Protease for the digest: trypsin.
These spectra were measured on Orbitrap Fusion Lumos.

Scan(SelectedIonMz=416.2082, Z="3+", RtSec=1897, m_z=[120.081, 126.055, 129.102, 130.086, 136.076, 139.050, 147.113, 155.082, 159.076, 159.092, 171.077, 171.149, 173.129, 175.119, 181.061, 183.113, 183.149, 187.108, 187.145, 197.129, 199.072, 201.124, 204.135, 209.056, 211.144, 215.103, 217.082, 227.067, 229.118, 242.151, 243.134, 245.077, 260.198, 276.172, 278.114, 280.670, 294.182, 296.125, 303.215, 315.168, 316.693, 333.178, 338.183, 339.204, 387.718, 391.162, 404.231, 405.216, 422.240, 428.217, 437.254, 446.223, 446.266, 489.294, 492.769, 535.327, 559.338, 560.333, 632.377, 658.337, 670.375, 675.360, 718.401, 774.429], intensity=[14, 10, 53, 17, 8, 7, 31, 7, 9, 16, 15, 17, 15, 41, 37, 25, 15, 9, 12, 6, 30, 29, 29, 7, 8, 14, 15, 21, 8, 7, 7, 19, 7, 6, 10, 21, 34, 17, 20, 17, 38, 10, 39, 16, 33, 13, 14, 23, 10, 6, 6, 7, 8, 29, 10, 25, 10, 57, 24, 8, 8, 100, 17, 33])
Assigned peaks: 175.119 y1, 303.215 y2, 489.294 y3, 560.333 y4, 280.670 y4++, 675.360 y5, 338.183 y5++, 774.429 y6, 387.718 y6++, 437.254 y7++, 245.077 b2, 658.337 y5-NH3, 492.769 y8-H2O++, 227.067 b2-H2O, 217.082 a2, 159.092 immonium W
Interpretation: EDEVVDAWKR
Confidence: firm, 99%
Not ruled out: n/a
PTMs: none | Bonds covered: 8 of 9